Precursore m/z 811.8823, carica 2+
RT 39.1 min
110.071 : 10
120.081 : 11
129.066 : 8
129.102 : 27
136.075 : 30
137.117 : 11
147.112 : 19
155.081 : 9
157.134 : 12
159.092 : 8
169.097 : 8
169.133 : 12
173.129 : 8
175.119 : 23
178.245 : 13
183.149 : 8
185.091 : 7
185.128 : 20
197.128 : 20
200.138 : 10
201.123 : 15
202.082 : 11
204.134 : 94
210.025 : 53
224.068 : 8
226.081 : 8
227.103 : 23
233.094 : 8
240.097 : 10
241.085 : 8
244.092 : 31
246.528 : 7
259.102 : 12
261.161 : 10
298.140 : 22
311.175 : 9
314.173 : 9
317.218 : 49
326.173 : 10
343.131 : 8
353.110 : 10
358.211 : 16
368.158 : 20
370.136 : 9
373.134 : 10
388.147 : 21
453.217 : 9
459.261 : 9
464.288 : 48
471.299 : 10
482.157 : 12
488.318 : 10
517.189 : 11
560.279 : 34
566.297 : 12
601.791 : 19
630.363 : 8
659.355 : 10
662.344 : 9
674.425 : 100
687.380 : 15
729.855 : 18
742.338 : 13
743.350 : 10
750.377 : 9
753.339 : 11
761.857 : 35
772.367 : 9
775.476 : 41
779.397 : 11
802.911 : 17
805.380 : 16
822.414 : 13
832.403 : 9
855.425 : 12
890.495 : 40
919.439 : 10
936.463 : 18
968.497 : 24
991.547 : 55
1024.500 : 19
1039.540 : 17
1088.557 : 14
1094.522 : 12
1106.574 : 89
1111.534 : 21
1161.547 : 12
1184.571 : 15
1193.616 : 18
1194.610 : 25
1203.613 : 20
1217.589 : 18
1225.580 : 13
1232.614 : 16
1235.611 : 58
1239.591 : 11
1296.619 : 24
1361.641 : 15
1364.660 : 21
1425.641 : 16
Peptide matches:
1) GSNEEDTDTPLFIGK (prob. 99%)
Monoisotopic mass: 1621.7471 Da
Mass error: +1.8 ppm
Bond coverage: 11 of 14
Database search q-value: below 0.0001
Source protein: Structural maintenance of chromosomes flexible hinge domain-containing protein 1 (SMCHD1, A6NHR9)
Protein positions: 1543-1557
Protein's organism: Homo sapiens
Precursor neutral mass: 1621.750 Da
Order not fixed by the main ion series: G1-N3, P10-L11
Annotation:
674.425  y6+
204.134  y2+
1106.574  y10+
1235.611  y11+
991.547  y9+
317.218  y3+
464.288  y4+
775.476  y7+
890.495  y8+
129.102  y1-H2O+
388.147  b4+
1364.660  y12+
147.112  y1+
358.211  int. PLF
1088.557  y10-H2O+
259.102  b3+
120.081  imm F
517.189  b5+
373.134  int. NEE
471.299  int. PLFI
370.136  b4-H2O+
459.261  int. TPLF

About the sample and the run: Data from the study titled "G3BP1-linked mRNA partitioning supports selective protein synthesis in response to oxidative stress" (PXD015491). Sample species: Homo sapiens. Recorded for this sample: strain: PC-3; material: cells; extract: streptavidin pull-down of APEX-biotinylated proteins; silac mix: light empty-vector APEX control and heavy APEX-G3BP1. The proteins underwent trypsin digestion. Spectra from Orbitrap Fusion Lumos, fragmentation method HCD.